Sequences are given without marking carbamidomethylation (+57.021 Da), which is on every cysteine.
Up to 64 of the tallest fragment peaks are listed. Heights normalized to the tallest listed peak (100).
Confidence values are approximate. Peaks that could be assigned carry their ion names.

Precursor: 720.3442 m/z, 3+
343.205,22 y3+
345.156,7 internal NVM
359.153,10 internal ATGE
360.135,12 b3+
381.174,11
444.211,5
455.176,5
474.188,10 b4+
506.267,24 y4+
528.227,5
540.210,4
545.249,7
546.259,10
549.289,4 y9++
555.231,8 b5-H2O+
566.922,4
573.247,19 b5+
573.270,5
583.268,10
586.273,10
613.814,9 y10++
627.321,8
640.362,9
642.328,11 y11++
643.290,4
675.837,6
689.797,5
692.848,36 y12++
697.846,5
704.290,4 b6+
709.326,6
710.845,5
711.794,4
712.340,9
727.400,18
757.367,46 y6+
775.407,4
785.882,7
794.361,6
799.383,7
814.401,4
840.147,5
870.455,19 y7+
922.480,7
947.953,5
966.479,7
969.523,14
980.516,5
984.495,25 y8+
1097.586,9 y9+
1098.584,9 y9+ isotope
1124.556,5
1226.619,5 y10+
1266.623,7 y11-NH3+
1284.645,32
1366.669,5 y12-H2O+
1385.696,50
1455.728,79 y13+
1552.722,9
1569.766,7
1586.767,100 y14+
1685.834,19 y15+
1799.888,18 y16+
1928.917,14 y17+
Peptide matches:
#1 TEENVMATGELNINHYPAR (0.99)
Modified residues: none | Theoretical neutral mass: 2158.0113 Da | Precursor error: -0.3 ppm

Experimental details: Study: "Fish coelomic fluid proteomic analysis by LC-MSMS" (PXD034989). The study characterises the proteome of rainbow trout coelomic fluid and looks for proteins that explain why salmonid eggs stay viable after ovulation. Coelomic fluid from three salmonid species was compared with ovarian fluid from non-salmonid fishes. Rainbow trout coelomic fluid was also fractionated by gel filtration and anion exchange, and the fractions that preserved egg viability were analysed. The sample was digested using trypsin. Acquired on timsTOF Pro.